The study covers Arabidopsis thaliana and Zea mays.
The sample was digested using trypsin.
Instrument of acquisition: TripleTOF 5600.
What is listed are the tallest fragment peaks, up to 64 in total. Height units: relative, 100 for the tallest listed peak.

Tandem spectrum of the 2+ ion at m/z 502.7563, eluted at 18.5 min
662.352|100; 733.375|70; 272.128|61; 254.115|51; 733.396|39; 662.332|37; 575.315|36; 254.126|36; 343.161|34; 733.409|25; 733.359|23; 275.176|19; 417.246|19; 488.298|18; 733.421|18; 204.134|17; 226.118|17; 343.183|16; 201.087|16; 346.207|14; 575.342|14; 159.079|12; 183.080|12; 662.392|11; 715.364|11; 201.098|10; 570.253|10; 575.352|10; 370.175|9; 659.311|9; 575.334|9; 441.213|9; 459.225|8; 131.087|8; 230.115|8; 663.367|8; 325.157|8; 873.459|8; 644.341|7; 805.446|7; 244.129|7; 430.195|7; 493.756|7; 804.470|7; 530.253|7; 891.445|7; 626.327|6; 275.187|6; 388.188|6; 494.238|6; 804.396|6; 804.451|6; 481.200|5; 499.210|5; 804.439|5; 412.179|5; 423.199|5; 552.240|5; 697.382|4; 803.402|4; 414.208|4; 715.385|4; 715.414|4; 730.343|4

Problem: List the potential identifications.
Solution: (ac)-ASAASSAAAAGK
How sure: 0.99
Other possibilities: none in contention

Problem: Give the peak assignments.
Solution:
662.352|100 [y8]; 733.375|70 [y9]; 272.128|61 [b3]; 254.115|51 [b3-H2O]; 733.396|39 [none]; 662.332|37 [none]; 575.315|36 [y7]; 254.126|36 [none]; 343.161|34 [b4]; 733.409|25 [none]; 733.359|23 [none]; 275.176|19 [y3]; 417.246|19 [y5]; 488.298|18 [y6]; 733.421|18 [none]; 204.134|17 [y2]; 226.118|17 [none]; 343.183|16 [none]; 201.087|16 [b2]; 346.207|14 [y4]; 575.342|14 [none]; 159.079|12 [SA internal]; 183.080|12 [b2-H2O]; 662.392|11 [none]; 715.364|11 [y9-H2O]; 201.098|10 [none]; 570.253|10 [b7-H2O]; 575.352|10 [none]; 370.175|9 [none]; 659.311|9 [b8]; 575.334|9 [none]; 441.213|9 [none]; 459.225|8 [none]; 131.087|8 [none]; 230.115|8 [SAA internal]; 663.367|8 [none]; 325.157|8 [b4-H2O]; 873.459|8 [y11-H2O]; 644.341|7 [y8-H2O]; 805.446|7 [none]; 244.129|7 [a3]; 430.195|7 [b5]; 493.756|7 [precursor-H2O++]; 804.470|7 [none]; 530.253|7 [none]; 891.445|7 [y11]; 626.327|6 [none]; 275.187|6 [none]; 388.188|6 [none]; 494.238|6 [precursor-NH3++]; 804.396|6 [none]; 804.451|6 [none]; 481.200|5 [none]; 499.210|5 [b6-H2O]; 804.439|5 [y10]; 412.179|5 [b5-H2O]; 423.199|5 [none]; 552.240|5 [none]; 697.382|4 [none]; 803.402|4 [none]; 414.208|4 [none]; 715.385|4 [none]; 715.414|4 [none]; 730.343|4 [b9]

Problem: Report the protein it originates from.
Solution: Uncharacterized protein (ZEAMMB73_Zm00001d012679, A0A1D6GB06, Zea mays), residues 2 to 13 (other genes whose proteins hold it: 2).

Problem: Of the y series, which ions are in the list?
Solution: y2, y3, y4, y5, y6, y7, y8, y9, y10 and y11.